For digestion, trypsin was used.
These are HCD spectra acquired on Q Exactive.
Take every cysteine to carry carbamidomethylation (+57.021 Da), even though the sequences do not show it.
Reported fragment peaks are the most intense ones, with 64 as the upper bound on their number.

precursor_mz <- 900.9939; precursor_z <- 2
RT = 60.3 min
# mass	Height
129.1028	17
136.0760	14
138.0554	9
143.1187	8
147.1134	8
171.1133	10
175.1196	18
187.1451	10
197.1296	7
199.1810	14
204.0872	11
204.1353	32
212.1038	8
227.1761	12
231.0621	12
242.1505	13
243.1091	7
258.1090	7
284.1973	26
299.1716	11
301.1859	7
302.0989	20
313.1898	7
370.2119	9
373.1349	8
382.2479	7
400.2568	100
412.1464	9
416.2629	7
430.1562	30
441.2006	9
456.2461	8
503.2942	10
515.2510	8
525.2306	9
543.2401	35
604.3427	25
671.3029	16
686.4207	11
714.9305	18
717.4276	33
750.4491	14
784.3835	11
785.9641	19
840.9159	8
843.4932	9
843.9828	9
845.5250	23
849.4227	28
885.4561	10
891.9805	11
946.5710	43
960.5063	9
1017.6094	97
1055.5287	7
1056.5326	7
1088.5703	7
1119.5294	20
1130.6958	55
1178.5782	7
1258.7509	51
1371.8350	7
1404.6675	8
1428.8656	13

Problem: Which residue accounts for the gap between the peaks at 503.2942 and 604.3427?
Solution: The match is threonine (T): gap 101.0485, residue mass 101.0477.

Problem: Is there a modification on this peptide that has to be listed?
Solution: No modifications to list.

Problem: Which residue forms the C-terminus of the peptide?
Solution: Arginine [R].

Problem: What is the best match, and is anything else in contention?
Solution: DDAAGLQIATKITSQIR
Posterior probability: 99%

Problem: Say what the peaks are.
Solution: 175.1196 (y1), 416.2629 (y3), 503.2942 (y4), 604.3427 (y5), 717.4276 (y6), 845.5250 (y7), 946.5710 (y8), 1017.6094 (y9), 1130.6958 (y10), 1258.7509 (y11), 1371.8350 (y12), 686.4207 (y12++), 1428.8656 (y13), 714.9305 (y13++), 750.4491 (y14++), 785.9641 (y15++), 843.4932 (y16++), 231.0621 (b2), 302.0989 (b3), 373.1349 (b4), 430.1562 (b5), 543.2401 (b6), 671.3029 (b7), 784.3835 (b8), 412.1464 (b5-H2O), 525.2306 (b6-H2O), 515.2510 (a6), 891.9805 (p-H2O++), 143.1187 (internal-GL-CO), 171.1133 (internal-GL), 242.1505 (internal-LQ), 258.1090 (internal-DAA), 299.1716 (internal-GLQ), 301.1859 (internal-ATK), 313.1898 (internal-QIA), 370.2119 (internal-AGLQ)

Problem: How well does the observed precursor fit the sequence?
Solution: The theoretical m/z is 900.9943, which gives an error of -0.5 ppm.

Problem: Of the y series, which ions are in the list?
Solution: y1, y3, y4, y5, y6, y7, y8, y9, y10, y11, y12, y13, y14, y15 and y16.

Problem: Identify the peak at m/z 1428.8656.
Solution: Ion: y13. m/z: 1428.8656. Corresponds to the last 13 residues (GLQIATKITSQIR), charge 1+.

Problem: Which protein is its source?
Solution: Flagellin (fliC, Q884Y7, Pseudomonas syringae), residues 43 to 59.